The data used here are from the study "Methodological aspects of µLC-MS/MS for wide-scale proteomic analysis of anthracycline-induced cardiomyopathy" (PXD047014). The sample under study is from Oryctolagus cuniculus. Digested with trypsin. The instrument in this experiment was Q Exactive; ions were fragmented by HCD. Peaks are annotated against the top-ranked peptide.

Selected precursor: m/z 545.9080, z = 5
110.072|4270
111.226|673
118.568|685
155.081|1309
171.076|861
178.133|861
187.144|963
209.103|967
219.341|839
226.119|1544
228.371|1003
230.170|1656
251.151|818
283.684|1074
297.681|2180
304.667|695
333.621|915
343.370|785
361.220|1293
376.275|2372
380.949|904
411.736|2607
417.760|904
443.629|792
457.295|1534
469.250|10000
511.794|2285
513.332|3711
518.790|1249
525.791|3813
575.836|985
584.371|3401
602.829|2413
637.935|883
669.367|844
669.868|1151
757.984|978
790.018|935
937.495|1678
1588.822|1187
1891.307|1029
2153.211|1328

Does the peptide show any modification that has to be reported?
Yes, a TMT 6/10/11-plex tag on the N-terminus and a TMT 6/10/11-plex tag on K22.

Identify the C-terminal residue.
Lysine, written K.

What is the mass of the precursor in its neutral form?
In daltons, 2724.504, from (m/z − 1.00728) × 5.

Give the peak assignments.
110.07 = H immonium, 155.08 = internal PG, 209.10 = internal HA, 226.12 = internal PGA, 230.17 = tag ion, 251.15 = internal HL, 297.68 = b4^2, 361.22 = y4^2, 376.28 = y1, 411.74 = b6^2, 417.76 = y5^2, 457.30 = b3, 469.25 = b7^2, 513.33 = y2, 518.79 = y7^2, 525.79 = b8^2, 584.37 = y3, 602.83 = b10^2, 669.37 = y10^2, 669.87 = y10^2 13C, 937.50 = b7

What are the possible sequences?
[+229.1629]-AVGHLDDLPGALSTLSDLHAHK[+229.1629] (99%)

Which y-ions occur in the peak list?
y1, y2, y3, y4, y5, y7 and y10.

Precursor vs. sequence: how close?
Calculation gives m/z 545.9066, hence an error of +2.6 ppm.

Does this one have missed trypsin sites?
No.